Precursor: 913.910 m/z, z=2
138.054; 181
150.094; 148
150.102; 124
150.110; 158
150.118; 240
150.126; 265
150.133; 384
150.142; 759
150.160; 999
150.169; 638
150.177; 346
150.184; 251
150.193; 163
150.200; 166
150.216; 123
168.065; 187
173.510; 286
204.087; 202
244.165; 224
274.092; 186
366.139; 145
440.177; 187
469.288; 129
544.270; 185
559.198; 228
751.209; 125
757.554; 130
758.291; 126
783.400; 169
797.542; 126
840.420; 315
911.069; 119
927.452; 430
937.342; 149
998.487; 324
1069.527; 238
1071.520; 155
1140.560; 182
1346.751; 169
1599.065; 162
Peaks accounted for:
- y2 +PK, 244.17
- y6, 544.27
- y9 +PAA, 783.40
- y10 +G, 840.42
- y11 +S, 927.45
- y12 +A, 998.49
- y13 +A, 1069.53
- y14 +A, 1140.56
- b5, 559.20
- b7 +QA, 758.29
Proposed sequence: DGEQEQAAASGPAAGGDAPK
Chance of being right: 90%
Explained intensity: 25%
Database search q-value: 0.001
Precursor neutral mass: 1825.805 Da
Residues the ladder does not order: D1-E5, P12-A14, G15-A18, P19-K20

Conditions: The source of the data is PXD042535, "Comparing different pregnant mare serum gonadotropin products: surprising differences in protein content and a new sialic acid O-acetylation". Species: Equus caballus. Sample details: material: pregnant mare serum gonadotropin product; product: company C. The sample was digested using trypsin. Measured on Q Exactive.